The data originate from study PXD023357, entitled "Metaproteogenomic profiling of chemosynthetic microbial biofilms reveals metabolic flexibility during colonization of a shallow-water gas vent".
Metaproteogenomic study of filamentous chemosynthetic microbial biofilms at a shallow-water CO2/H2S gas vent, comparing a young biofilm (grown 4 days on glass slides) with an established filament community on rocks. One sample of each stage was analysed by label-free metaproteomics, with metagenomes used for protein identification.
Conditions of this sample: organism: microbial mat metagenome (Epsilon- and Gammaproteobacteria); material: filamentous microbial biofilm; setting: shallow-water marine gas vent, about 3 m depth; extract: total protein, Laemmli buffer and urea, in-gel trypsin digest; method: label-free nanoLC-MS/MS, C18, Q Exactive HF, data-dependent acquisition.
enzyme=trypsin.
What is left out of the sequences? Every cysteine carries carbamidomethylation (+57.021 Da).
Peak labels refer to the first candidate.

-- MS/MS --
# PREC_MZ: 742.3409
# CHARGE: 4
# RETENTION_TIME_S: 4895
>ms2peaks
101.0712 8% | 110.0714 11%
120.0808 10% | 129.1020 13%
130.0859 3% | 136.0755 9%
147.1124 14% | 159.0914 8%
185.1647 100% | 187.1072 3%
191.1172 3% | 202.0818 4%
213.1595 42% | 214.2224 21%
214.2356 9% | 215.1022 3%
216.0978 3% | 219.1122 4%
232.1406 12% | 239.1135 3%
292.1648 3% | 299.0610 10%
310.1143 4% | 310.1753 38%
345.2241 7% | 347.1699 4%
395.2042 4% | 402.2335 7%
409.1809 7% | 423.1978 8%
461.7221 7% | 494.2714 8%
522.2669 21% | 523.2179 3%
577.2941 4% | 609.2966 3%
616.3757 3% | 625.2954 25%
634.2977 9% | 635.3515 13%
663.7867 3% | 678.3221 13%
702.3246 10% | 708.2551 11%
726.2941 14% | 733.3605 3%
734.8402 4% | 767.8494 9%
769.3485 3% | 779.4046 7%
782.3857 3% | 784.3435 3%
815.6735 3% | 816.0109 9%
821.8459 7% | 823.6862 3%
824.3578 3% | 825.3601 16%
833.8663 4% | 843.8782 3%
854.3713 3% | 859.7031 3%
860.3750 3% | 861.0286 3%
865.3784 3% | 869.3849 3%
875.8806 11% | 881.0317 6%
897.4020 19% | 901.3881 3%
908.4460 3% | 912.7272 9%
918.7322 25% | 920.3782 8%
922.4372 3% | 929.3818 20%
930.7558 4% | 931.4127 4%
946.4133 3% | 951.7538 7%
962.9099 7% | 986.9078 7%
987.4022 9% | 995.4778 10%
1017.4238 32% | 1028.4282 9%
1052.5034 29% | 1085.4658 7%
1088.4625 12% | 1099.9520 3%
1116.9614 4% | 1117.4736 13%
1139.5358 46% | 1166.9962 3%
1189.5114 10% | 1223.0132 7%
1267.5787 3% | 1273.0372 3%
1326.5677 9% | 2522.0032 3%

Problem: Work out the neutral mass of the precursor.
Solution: 2965.334 Da. Working: subtract the proton mass 1.00728 from the m/z, then multiply by 4.

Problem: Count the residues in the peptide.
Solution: Number of residues: 28.

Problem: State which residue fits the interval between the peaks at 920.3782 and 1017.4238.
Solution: Gap of 97.0456 observed, consistent with residue mass 97.0528 for proline (P).

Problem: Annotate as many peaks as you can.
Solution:
mz,ion
147.11,y1 +K
310.18,y2 +Y
726.29,y6
920.38,y8 +GH
1017.42,y9 +P
1088.46,y10 +A
1189.51,y11 +T
1326.57,y12 +H
663.79,y12++
821.85,y15++ +GCV
929.38,y18++ +GGT
986.91,y19++ +D
1116.96,y21++ +LM[+15.9949]
823.69,y23+++ +HV
881.03,y25+++ +GD
918.73,y26+++ +L
951.75,y27+++ +V
213.16,b2 +IV
635.35,b6
1052.50,b21++
129.10,y1-H2O
130.09,y1-NH3
292.16,y2-H2O
185.16,a2
216.10,int GGT
239.11,int HT
310.11,int GDH
409.18,int GDHV
423.20,int LGDH
110.07,imm. H
136.08,imm. Y
987.40,y19++ iso1

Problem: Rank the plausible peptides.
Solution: IVLGDHVLM[+15.9949]DGGTGCVHTAPGHGEDDYK, 99%

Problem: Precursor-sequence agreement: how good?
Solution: A theoretical m/z of 742.3406 puts the error at +0.3 ppm.

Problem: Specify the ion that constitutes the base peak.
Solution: The identity of the m/z 185.1647 peak is a2: the first 2 residues (IV), charge 1+, minus CO.

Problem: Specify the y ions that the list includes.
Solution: y1, y2, y6, y8, y9, y10, y11, y12, y15, y18, y19, y21, y23, y25, y26 and y27.